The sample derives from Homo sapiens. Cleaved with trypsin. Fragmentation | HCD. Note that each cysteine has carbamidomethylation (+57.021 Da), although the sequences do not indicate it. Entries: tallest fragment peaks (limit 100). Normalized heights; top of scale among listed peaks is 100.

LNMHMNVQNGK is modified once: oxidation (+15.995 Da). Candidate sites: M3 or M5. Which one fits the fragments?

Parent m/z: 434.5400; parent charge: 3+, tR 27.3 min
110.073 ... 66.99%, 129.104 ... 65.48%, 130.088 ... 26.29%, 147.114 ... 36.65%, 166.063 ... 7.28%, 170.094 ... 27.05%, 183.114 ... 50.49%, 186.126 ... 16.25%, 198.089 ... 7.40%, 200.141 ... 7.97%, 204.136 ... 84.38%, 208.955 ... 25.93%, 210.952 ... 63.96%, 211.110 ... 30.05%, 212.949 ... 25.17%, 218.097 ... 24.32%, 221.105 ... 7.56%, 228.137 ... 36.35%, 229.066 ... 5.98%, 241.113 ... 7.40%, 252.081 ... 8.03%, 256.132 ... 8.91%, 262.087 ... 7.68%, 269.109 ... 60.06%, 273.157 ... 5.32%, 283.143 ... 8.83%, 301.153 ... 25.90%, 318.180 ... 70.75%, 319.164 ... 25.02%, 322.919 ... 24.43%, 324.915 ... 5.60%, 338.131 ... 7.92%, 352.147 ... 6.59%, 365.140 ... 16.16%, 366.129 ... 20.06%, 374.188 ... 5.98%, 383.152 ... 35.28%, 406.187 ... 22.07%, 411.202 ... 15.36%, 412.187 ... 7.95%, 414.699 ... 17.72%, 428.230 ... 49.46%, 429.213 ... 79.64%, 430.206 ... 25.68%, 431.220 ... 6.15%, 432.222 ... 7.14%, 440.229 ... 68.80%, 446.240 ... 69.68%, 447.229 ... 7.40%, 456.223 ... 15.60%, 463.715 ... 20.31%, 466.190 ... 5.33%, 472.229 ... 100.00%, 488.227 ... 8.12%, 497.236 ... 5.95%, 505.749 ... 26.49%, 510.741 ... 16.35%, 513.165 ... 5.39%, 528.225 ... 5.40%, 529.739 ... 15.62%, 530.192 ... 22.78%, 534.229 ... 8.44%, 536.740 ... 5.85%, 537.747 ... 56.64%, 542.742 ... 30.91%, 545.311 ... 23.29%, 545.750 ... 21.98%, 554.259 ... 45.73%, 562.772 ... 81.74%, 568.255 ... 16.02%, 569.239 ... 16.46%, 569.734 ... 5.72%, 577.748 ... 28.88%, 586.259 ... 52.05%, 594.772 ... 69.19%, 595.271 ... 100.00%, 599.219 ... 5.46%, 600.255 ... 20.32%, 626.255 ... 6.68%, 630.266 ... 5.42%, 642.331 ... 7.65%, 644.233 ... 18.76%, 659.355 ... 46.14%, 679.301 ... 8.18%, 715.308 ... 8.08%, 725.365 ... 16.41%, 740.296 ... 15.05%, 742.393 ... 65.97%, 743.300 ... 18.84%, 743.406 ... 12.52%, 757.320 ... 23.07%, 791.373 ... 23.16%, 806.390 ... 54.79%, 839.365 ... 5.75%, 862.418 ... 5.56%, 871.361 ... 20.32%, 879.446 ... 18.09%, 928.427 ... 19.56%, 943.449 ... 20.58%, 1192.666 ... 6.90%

Checked against y8²⁺ at 472.229, y7 at 806.390 and y8 at 943.449: M5 fits, no fit for M3. The modification lies on M5, hence LNMHM[Oxidation]NVQNGK.

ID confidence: 0.90
Marked peaks: 110.073 -> imm. H, 129.104 -> y1-H2O, 130.088 -> y1-NH3, 147.114 -> y1, 186.126 -> y2-H2O, 200.141 -> a2, 204.136 -> y2, 211.110 -> b2-NH3, 228.137 -> b2, 241.113 -> int MH-CO, 262.087 -> int M[Oxidation]N, 269.109 -> int MH, 273.157 -> y5²⁺, 301.153 -> y3-NH3, 318.180 -> y3, 383.152 -> int NMH, 428.230 -> y4-H2O, 429.213 -> y4-NH3, 440.229 -> y8-CH4SO²⁺, 446.240 -> y4, 456.223 -> int NVQN, 463.715 -> y8-NH3²⁺, 472.229 -> y8²⁺, 505.749 -> y9-CH4SO²⁺, 530.192 -> int NMHM[Oxidation], 537.747 -> y9²⁺, 545.311 -> y5, 562.772 -> y10-CH4SO²⁺, 586.259 -> y10-NH3²⁺, 594.772 -> y10²⁺, 595.271 -> y10²⁺ M+1, 642.331 -> y6-NH3, 659.355 -> y6, 740.296 -> b6-NH3, 742.393 -> y7-CH4SO, 757.320 -> b6, 806.390 -> y7, 839.365 -> b7-NH3, 879.446 -> y8-CH4SO, 943.449 -> y8